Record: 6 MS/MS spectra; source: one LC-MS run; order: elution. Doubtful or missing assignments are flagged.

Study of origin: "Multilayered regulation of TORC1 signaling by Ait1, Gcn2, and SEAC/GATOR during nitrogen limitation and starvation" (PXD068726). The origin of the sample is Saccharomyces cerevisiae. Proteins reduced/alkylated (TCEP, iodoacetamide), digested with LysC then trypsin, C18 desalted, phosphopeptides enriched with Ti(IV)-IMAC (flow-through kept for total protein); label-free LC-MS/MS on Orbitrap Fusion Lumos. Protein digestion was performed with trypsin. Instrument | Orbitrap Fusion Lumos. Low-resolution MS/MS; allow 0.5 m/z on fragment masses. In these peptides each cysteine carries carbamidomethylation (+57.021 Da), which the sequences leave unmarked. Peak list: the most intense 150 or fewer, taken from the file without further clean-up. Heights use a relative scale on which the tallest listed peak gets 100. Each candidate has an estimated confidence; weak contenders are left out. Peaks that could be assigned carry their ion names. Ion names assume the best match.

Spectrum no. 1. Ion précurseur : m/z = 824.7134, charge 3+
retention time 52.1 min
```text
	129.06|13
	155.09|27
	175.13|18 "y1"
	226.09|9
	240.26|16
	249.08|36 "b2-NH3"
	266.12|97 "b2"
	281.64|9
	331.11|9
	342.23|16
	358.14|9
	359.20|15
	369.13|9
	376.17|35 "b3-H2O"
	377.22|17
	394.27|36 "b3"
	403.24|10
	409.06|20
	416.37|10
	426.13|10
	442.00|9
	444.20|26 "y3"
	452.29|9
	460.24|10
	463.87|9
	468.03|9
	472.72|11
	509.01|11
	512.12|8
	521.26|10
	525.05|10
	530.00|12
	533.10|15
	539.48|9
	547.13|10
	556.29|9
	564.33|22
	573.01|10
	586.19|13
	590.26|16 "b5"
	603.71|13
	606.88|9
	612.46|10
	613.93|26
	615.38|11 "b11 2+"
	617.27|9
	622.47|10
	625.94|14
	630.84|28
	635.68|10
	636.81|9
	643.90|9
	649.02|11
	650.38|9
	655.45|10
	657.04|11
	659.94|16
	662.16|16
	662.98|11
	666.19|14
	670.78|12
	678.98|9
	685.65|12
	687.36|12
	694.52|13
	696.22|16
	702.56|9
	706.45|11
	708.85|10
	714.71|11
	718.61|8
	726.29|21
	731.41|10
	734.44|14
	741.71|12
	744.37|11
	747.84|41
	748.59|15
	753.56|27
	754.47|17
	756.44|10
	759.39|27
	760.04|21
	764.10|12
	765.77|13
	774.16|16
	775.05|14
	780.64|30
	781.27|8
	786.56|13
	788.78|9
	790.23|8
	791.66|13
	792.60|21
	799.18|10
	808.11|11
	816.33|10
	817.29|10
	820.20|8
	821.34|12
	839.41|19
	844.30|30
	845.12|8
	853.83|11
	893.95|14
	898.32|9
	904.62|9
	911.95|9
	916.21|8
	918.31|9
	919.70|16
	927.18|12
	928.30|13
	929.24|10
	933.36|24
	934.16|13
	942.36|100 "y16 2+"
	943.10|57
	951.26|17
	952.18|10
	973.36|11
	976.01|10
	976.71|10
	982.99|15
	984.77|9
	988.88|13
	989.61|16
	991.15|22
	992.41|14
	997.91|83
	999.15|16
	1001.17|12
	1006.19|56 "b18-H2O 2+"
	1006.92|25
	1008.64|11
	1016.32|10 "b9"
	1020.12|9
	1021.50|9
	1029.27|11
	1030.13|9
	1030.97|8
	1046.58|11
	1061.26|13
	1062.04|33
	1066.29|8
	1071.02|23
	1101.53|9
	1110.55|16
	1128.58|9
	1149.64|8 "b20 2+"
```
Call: HQQPVASS[Phospho]TVNSNKS[Phospho]STDIRR - 10%; else HQQPVASS[Phospho]TVNSNKSS[Phospho]TDIRR - 10%; else HQQPVASS[Phospho]TVNSNKSST[Phospho]DIRR - 10%; else HQQPVAS[Phospho]STVNSNKS[Phospho]STDIRR - 10%
The site of the modification is ambiguous.

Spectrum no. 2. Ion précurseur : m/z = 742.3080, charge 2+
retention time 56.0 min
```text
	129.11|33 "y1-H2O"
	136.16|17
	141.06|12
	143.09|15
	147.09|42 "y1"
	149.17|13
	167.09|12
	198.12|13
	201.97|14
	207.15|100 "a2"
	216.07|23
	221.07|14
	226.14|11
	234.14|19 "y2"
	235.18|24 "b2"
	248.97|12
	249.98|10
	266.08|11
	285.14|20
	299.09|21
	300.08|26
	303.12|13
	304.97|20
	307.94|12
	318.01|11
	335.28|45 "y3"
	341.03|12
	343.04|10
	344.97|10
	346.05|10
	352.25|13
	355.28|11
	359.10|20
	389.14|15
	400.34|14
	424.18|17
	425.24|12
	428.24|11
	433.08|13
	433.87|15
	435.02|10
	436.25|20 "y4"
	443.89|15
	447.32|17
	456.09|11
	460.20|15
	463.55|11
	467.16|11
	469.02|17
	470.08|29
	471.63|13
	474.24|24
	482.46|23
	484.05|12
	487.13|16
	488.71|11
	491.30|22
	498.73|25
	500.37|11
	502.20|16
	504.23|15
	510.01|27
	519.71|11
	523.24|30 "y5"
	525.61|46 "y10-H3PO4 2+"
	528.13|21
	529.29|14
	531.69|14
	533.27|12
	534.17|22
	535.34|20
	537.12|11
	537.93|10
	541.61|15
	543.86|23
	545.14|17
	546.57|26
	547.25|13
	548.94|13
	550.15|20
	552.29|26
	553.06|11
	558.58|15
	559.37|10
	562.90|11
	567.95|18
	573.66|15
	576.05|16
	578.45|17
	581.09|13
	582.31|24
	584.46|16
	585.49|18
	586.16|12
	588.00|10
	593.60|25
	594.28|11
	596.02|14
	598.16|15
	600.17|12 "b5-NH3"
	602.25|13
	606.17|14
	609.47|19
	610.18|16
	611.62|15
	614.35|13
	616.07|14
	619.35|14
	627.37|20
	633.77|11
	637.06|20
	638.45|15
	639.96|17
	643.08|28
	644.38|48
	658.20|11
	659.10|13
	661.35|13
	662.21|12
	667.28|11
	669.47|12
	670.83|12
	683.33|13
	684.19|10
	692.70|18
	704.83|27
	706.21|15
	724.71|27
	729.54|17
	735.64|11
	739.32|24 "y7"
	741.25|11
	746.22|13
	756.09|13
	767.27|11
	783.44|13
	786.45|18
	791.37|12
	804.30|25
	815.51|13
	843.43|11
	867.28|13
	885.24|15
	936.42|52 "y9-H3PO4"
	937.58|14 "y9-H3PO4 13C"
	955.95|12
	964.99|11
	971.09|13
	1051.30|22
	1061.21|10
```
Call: SFTNS[Phospho]QTDSTTSK - 70%; else SFT[Phospho]NSQTDSTTSK - 25%
The site of the modification is ambiguous.

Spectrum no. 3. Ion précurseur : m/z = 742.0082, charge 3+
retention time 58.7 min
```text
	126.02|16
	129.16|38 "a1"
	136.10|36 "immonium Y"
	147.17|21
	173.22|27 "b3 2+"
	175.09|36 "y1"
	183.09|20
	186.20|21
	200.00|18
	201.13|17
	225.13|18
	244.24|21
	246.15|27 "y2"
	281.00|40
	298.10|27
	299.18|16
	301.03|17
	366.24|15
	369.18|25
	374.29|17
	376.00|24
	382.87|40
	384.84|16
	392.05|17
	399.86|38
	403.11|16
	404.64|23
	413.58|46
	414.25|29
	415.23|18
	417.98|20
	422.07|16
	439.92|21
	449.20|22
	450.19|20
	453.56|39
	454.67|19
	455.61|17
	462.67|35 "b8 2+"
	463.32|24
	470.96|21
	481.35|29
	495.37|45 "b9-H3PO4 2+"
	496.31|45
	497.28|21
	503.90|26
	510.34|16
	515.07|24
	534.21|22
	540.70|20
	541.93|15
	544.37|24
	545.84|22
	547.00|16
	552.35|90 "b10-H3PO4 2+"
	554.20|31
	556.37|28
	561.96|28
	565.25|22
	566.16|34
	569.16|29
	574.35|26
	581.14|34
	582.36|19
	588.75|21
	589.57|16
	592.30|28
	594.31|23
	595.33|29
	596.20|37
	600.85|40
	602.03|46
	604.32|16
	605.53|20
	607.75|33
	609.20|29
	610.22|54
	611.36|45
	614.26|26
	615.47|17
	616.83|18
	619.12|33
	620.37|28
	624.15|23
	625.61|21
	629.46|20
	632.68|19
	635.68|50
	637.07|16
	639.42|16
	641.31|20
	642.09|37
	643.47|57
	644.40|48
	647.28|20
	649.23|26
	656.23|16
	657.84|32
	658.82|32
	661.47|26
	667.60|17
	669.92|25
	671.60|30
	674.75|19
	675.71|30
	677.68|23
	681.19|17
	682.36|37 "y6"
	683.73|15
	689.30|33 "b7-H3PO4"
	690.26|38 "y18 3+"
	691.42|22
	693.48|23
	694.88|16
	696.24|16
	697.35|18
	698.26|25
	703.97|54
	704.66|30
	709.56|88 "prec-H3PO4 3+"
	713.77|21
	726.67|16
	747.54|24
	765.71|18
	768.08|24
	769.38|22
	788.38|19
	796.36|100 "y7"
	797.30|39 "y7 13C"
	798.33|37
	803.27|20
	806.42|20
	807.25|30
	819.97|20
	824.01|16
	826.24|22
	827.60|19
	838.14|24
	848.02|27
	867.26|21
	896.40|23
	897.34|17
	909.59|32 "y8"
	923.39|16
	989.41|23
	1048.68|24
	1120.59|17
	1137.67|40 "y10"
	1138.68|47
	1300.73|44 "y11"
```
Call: RTSSTSS[Phospho]HYNNINADLHAR - 30%; else RTSS[Phospho]TSSHYNNINADLHAR - 20%; else RTS[Phospho]STSSHYNNINADLHAR - 15%; else RTSST[Phospho]SSHYNNINADLHAR - 15%
The site of the modification is ambiguous.

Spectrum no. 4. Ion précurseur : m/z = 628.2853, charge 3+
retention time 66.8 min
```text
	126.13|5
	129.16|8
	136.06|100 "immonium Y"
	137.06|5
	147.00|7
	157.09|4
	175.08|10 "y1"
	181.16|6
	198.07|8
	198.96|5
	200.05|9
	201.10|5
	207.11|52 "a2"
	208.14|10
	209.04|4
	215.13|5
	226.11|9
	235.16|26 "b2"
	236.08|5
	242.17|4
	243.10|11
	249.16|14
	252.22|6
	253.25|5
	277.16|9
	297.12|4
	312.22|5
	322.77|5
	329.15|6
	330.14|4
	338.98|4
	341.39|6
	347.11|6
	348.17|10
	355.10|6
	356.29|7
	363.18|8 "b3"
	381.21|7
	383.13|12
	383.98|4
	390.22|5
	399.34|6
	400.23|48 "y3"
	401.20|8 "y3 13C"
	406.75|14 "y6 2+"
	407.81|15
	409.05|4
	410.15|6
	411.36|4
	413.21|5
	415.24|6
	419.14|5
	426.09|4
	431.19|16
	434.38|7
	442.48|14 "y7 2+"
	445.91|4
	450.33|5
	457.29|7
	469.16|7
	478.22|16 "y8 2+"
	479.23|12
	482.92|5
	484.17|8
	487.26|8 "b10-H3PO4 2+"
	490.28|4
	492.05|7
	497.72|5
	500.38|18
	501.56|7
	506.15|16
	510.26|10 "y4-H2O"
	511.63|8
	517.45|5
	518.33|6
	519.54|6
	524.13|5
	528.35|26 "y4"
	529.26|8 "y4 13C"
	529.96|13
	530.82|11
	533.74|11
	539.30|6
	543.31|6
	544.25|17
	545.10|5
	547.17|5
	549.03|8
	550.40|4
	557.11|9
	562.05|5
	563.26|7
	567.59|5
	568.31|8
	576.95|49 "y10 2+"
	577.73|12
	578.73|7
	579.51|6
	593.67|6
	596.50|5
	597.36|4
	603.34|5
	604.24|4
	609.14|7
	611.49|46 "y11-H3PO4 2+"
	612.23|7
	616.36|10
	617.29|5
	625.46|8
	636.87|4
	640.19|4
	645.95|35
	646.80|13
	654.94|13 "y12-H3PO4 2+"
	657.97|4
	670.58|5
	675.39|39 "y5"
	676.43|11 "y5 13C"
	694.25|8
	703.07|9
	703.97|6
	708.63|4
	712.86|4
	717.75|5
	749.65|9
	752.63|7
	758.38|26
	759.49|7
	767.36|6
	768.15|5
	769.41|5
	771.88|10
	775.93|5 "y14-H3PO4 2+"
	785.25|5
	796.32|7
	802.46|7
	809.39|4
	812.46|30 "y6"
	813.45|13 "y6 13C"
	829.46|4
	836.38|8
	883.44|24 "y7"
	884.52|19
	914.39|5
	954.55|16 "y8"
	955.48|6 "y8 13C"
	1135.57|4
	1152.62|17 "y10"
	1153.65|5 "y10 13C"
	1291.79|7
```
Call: YAQNSS[Phospho]PTAAHFQPQR - 90%; else YAQNS[Phospho]SPTAAHFQPQR - 5%
The site of the modification is ambiguous.
Chemical formula: C78H116N25O28P
Error: +9.6 ppm
Order not shown by the fragments: Y1-A2, N4-S6, P7-T8, P14-Q15

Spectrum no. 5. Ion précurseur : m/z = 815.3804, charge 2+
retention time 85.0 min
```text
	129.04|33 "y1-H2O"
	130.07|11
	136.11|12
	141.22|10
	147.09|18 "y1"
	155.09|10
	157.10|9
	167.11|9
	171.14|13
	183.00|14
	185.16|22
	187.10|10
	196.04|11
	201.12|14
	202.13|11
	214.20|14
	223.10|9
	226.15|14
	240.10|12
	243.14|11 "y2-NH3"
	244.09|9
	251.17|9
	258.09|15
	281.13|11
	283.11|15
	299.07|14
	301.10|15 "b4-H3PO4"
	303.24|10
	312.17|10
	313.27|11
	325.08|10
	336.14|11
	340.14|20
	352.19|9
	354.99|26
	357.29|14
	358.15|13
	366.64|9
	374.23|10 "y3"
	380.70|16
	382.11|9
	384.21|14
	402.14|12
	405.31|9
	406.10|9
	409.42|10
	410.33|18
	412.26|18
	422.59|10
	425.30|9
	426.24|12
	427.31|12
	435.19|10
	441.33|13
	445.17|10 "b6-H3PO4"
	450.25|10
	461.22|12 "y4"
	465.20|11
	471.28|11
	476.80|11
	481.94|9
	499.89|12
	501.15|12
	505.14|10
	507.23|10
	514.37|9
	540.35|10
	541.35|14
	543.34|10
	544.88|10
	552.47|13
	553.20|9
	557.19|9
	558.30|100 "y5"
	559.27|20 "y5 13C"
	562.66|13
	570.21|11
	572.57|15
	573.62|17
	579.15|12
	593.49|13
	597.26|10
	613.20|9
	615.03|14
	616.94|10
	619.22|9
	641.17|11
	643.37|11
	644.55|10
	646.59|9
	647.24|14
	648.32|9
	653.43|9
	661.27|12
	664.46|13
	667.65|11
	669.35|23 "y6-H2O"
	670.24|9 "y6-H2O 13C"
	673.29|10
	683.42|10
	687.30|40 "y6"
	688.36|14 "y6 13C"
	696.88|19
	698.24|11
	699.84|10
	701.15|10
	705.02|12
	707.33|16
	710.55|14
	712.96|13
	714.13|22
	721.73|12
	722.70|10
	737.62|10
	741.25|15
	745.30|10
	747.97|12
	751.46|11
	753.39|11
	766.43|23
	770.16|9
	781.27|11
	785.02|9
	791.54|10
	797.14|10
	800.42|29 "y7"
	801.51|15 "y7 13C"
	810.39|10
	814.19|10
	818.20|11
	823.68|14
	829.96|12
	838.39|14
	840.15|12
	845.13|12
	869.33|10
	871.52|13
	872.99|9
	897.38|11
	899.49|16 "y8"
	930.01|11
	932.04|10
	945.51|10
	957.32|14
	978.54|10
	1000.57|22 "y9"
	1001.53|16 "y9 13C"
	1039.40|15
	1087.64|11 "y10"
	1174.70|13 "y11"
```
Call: SGS[Phospho]SGSSTVIEPSNIK - 45%; else SGSS[Phospho]GSSTVIEPSNIK - 25%; else S[Phospho]GSSGSSTVIEPSNIK - 20%; else SGSSGS[Phospho]STVIEPSNIK - 5%
The site of the modification is ambiguous.

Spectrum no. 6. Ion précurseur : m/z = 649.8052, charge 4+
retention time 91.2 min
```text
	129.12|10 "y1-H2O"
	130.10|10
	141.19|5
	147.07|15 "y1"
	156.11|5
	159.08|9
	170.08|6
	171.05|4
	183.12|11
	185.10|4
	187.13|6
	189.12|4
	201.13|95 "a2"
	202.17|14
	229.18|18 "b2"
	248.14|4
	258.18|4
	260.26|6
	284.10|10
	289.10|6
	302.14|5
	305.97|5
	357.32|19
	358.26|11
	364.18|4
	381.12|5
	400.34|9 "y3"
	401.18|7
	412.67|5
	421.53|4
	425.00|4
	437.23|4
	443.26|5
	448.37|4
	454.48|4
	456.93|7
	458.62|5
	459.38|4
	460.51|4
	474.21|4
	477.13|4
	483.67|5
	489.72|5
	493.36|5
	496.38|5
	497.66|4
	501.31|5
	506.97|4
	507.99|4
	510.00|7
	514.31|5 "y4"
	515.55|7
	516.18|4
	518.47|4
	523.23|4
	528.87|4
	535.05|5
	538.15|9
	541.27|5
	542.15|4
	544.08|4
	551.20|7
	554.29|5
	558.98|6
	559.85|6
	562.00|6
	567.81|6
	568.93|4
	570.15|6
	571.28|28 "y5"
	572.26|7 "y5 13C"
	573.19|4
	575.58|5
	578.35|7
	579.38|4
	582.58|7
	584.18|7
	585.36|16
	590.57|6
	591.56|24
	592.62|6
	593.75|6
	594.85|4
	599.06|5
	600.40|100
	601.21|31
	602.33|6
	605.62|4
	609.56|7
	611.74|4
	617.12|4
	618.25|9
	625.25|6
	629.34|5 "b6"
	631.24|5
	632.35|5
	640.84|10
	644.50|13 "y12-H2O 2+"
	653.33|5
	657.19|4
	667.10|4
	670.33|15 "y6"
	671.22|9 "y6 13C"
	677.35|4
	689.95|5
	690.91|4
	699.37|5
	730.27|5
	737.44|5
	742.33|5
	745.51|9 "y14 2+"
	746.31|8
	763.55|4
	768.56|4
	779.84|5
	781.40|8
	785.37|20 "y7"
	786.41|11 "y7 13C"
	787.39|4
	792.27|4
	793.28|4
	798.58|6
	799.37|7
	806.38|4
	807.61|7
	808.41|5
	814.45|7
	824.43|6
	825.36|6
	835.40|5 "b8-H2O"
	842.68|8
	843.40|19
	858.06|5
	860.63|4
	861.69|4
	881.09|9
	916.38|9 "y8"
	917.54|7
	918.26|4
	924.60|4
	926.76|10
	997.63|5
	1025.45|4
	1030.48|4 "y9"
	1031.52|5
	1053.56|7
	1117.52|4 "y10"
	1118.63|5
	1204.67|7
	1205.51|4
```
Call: DLSTLVHSSS[Phospho]PSTSSNMDVGNPRK - 65%; else DLSTLVHSSSPSTS[Phospho]SNMDVGNPRK - 5%; else DLSTLVHSSSPS[Phospho]TSSNMDVGNPRK - 5%; else DLSTLVHSSSPSTSS[Phospho]NMDVGNPRK - 5%
The site of the modification is ambiguous.